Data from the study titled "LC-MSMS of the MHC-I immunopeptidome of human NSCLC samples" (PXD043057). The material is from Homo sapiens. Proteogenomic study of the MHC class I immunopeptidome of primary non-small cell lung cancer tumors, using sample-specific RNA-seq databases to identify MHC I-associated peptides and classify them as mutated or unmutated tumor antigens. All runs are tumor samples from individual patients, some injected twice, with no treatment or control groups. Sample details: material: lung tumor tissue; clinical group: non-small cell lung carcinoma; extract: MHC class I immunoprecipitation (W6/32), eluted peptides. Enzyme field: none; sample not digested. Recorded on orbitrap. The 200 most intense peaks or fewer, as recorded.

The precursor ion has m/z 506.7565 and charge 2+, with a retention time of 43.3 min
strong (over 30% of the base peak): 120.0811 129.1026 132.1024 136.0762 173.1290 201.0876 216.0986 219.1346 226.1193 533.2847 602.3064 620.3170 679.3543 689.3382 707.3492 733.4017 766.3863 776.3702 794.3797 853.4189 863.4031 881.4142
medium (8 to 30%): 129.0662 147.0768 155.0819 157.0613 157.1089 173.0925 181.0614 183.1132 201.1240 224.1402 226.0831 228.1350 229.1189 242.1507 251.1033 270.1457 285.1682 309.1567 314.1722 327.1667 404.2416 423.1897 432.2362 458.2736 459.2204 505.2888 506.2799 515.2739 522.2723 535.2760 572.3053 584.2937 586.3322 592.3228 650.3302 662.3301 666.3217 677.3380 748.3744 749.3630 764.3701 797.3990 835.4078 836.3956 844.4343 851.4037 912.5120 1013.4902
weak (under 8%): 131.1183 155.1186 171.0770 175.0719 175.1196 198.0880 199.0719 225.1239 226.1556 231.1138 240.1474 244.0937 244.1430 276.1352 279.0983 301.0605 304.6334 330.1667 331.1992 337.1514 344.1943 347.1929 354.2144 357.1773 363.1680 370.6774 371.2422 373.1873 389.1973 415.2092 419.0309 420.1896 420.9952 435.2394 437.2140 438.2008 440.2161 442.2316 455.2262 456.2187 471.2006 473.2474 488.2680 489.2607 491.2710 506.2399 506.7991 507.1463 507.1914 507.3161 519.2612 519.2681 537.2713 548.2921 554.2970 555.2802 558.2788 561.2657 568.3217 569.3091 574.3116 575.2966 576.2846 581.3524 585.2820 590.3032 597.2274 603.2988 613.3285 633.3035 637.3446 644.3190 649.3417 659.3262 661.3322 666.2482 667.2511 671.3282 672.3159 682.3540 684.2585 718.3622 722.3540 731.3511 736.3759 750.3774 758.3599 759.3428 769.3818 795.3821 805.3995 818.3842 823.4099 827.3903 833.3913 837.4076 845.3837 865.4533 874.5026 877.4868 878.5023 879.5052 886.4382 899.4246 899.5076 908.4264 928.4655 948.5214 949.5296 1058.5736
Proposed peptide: RQFTSSSSI
Reliability: 99%
Molecular formula: C42H69N13O16 | Precursor error: -0.1 ppm | Explained intensity: 42% | Bonds covered: 7 of 8 | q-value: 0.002 | From protein: Keratin, type I cytoskeletal 17 (KRT17, Q04695) | Location: 6-14 | Protein's organism: Homo sapiens | Measured neutral mass: 1011.498 Da | Residues the ladder does not order: R1-Q2
Ions assigned:
132.1024	y1
219.1346	y2
285.1682	b2
432.2362	b3
533.2847	b4
620.3170	b5
707.3492	b6
794.3797	b7
881.4142	b8
201.1240	y2-H2O
415.2092	b3-NH3
515.2739	b4-H2O
602.3064	b5-H2O
689.3382	b6-H2O
776.3702	b7-H2O
863.4031	b8-H2O
404.2416	a3
505.2888	a4
592.3228	a5
679.3543	a6
766.3863	a7
853.4189	a8
423.1897	int FTSS
120.0811	imm F
795.3821	b7 isotope